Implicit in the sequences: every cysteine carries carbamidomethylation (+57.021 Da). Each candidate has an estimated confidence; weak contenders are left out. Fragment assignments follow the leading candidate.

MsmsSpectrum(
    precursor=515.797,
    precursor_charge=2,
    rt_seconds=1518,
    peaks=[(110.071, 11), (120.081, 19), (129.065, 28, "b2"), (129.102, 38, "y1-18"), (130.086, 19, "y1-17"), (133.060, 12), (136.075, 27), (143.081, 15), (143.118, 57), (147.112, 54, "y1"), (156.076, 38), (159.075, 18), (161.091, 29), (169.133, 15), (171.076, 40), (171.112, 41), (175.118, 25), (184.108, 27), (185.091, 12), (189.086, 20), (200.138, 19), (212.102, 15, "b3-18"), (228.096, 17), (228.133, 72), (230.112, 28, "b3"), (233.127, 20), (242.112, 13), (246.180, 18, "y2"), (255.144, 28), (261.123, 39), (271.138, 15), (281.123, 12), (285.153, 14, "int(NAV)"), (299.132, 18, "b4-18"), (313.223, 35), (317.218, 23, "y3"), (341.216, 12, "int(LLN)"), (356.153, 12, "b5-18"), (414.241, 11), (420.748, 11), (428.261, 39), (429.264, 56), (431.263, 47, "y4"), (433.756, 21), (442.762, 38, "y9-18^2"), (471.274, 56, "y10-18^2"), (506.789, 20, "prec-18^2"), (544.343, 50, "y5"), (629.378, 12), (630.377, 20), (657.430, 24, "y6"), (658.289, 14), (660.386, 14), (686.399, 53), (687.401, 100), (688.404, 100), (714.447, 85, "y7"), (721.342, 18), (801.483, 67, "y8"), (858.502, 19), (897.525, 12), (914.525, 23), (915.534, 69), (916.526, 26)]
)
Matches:
- AGTSGLLNAVK | 99%
Molecular formula: C44H79N13O15
Monoisotopic mass: 1029.5819 Da
Matched intensity: 34%
Bonds covered: 9 of 10
Precursor neutral mass: 1029.579 Da
Order not shown by the fragments: A1-G2

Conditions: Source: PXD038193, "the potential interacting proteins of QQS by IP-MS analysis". The sample was prepared from Arabidopsis thaliana. Recorded for this sample: material: anthers; time: flower stage 12-15; genotype: QQS overexpression (35S:QQS-GFP); extract: anti-GFP immunoprecipitation. The proteins were cleaved with trypsin. The instrument in this experiment was LTQ; ions were fragmented by HCD.